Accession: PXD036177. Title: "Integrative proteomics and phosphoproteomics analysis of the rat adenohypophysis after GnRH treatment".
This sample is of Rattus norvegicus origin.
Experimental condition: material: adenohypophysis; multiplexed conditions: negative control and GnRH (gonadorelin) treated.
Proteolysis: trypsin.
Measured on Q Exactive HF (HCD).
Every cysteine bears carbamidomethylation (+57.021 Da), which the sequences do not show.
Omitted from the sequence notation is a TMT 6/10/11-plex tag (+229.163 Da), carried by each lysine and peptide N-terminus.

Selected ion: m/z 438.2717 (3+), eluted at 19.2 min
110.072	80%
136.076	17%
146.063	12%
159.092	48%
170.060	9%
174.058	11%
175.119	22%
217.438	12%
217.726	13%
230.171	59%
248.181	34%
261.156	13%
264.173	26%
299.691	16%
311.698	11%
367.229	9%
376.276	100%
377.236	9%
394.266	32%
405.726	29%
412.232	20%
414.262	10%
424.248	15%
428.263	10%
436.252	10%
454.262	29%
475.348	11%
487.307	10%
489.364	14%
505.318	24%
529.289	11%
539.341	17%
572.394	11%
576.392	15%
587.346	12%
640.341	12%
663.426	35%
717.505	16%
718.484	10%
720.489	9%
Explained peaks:
| m/z | ion |
|---|---|
| 376.276 | y1 |
| 489.364 | y2 |
| 576.392 | y3 |
| 663.426 | y4 |
| 367.229 | b1 |
| 454.262 | b2 |
| 436.252 | b2-H2O |
| 110.072 | H immonium |
| 230.171 | tag ion |
Best candidate: HSPVSSIK (firm)
Theoretical neutral mass: 1311.7916 Da
Backbone bonds with an ion: 6 of 7
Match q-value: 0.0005
Precursor neutral mass: 1311.793 Da